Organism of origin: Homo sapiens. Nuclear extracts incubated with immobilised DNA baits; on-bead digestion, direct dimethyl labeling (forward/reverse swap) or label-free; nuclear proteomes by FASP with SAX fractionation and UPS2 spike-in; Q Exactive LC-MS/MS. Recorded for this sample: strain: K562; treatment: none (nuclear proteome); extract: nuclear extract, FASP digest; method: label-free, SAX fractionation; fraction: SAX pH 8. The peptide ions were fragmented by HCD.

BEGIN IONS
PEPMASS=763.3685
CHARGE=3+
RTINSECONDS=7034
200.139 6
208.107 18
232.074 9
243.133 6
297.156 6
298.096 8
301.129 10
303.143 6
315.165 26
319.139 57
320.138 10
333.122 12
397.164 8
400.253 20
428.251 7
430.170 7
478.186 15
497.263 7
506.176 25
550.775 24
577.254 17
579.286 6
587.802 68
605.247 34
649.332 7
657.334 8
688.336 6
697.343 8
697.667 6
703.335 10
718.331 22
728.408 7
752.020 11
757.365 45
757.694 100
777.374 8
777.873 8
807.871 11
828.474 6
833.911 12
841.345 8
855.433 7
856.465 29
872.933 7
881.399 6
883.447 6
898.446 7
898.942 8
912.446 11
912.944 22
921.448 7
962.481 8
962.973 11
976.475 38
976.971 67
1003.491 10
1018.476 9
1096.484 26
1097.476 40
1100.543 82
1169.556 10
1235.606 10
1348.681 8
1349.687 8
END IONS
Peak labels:
* 319.139 = y2
* 657.334 = y5
* 855.433 = y7
* 587.802 = y9++
* 777.374 = y12++
* 833.911 = y13++
* 883.447 = y14++
* 921.448 = b15++
* 301.129 = y2-H2O
* 430.170 = y3-NH3
* 497.263 = y8-H2O++
* 579.286 = y9-NH3++
* 208.107 = b2-H2O
* 506.176 = b4-NH3
* 605.247 = b5-NH3
* 718.331 = b6-NH3
* 881.399 = b7-NH3
* 1096.484 = b9-H2O
* 1097.476 = b9-NH3
* 807.871 = b13-NH3++
* 912.446 = b15-H2O++
* 912.944 = b15-NH3++
* 976.475 = b16-H2O++
* 976.971 = b16-NH3++
* 757.365 = prec-H2O+++
* 757.694 = prec-NH3+++
* 298.096 = internal C[Carbamidomethyl]H
* 397.164 = internal C[Carbamidomethyl]HV
* 777.873 = y12++ iso1
Candidate peptides:
1. QPC[Carbamidomethyl]HVIYTDYRPTPLQHY	90%
PTMs: carbamidomethylation on C3
Monoisotopic mass: 2287.0844 Da
Precursor mass error: -0.3 ppm
Protein: Exosome RNA helicase MTR4 (MTREX, P42285)
Residues: 302-319